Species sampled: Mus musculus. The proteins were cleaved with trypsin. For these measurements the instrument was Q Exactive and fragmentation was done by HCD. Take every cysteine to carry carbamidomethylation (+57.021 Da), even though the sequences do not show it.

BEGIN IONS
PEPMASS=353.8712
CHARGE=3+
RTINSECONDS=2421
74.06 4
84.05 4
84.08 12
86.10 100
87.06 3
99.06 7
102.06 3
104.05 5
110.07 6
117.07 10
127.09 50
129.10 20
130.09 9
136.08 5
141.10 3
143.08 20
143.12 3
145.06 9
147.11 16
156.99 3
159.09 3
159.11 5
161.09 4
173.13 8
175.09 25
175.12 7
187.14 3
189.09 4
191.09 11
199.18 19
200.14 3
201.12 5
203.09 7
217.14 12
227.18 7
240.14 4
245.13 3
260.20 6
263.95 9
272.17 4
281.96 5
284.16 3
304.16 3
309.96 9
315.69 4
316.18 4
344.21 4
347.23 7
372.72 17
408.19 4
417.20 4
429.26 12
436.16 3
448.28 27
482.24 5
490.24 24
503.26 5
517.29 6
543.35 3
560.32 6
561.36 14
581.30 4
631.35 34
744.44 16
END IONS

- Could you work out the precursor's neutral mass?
  1058.592 Da, i.e. (m/z − 1.00728) × 3.

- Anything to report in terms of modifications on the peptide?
  Negative.

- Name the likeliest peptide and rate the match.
  AMILAERQK - 0.99

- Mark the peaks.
  86.10 immonium L/I | 631.35 y5 | 175.09 a2 | 129.10 y1-H2O | 372.72 y6++ | 744.44 y6 | 147.11 y1 | 429.26 y7++ | 84.08 immonium K-NH3 | 130.09 y1-NH3 | 203.09 b2 | 560.32 y4 | 104.05 immonium M | 316.18 y5++ | 84.05 immonium E-H2O | 74.06 y1++ | 102.06 immonium E

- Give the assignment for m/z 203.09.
  At m/z 203.09 the ion is b2, which denotes the first 2 residues (AM), charge 1+.